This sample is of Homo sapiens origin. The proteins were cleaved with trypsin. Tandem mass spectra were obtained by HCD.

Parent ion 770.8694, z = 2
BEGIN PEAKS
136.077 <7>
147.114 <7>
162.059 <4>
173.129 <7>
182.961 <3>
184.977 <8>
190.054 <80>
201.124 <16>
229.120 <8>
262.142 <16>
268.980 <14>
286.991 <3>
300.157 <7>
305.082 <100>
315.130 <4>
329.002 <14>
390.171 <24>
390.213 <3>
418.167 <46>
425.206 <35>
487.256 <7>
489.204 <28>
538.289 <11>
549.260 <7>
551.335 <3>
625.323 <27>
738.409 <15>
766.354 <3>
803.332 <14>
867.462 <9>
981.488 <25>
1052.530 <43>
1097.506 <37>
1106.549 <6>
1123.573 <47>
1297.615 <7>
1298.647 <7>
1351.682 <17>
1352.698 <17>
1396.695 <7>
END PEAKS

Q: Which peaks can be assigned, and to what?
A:
- immonium Y, 136.077
- y1, 147.114
- a1, 162.059
- int(IS-CO), 173.129
- b1, 190.054
- int(IS), 201.124
- int(DL), 229.120
- y2, 262.142
- int(DLA), 300.157
- b2, 305.082
- int(ANE), 315.130
- a3, 390.171
- b3, 418.167
- y3, 425.206
- b4, 489.204
- y4, 538.289
- y5, 625.323
- y6, 738.409
- b7, 803.332
- y8, 981.488
- y9, 1052.530
- y10-NH3, 1106.549
- y10, 1123.573
- y12, 1351.682

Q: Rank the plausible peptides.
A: (+42.01)-M(+15.99)DLAANEISIYDK
Confidence in the match: 99%

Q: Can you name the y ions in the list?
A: y1, y2, y3, y4, y5, y6, y8, y9, y10 and y12.

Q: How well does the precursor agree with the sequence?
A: Error +7.5 ppm vs. calculated m/z 770.8636.